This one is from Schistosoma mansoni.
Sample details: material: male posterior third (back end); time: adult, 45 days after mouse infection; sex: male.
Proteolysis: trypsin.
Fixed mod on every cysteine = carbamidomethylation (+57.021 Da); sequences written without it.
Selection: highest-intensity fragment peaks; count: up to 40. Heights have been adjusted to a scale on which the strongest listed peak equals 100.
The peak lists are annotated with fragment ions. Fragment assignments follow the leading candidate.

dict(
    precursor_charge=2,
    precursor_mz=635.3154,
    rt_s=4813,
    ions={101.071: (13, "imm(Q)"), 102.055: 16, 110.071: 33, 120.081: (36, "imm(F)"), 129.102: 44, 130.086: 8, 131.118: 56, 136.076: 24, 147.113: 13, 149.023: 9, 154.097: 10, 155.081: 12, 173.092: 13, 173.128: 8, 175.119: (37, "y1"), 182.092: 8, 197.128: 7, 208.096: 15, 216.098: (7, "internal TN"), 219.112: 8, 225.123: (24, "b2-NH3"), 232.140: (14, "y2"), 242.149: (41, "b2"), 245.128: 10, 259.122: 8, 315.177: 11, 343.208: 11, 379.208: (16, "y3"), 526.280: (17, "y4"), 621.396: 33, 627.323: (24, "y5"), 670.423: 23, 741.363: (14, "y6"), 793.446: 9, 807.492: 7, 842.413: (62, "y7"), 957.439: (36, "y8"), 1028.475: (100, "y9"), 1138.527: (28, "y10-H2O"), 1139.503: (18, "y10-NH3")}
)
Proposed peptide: IQADTNTFFGR (confidence 0.99)
Theoretical neutral mass: 1268.6149 Da
Share of listed intensity explained: 55%
Bonds covered: 9 of 10
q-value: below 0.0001
Order taken from the database: I1-Q2